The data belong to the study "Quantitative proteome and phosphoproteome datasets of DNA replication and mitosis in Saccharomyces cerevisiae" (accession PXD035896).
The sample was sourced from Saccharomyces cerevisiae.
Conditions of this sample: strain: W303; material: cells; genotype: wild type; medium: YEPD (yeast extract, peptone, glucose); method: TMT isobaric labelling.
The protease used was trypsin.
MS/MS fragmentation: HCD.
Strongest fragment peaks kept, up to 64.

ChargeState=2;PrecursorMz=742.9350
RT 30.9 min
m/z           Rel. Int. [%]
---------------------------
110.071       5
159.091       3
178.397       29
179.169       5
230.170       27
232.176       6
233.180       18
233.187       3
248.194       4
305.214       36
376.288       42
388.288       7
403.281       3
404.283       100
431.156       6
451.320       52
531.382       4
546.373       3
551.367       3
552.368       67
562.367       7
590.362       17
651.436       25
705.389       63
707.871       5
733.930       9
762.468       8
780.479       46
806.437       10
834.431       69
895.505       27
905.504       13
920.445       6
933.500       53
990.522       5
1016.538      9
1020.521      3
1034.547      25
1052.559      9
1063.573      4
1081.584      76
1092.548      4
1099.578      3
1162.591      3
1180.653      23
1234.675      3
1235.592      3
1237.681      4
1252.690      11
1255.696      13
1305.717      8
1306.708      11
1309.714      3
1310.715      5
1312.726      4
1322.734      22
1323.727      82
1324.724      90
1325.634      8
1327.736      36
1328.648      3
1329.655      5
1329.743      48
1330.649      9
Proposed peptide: [TMTpro]-VWDEVTK[TMTpro]
Match probability: 99%
Competing matches: n/a
Modified residues: a TMTpro tag on the N-terminus and a TMTpro tag on K7
Molecular formula: C56[13C]14H111N11[15N]4O19
Precursor mass error: +1.5 ppm
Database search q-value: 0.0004
From protein: Putative nitroreductase HBN1 (HBN1, Q96VH4)
Location: 66-72
Neutral mass: 1483.855 Da
Residues the ladder does not order: none
Matched peaks:
imm W: 159.091
whole tag: 305.214
a1: 376.288
b1: 404.283
internal WDE: 431.156
y1: 451.320
y2: 552.368
a2: 562.367
b2: 590.362
y3: 651.436
b3: 705.389
p-H2O++: 733.930
y4-H2O: 762.468
y4: 780.479
a4: 806.437
b4: 834.431
y5: 895.505
a5: 905.504
b5: 933.500
b6-H2O: 1016.538
b6: 1034.547
y6-H2O: 1063.573
y6: 1081.584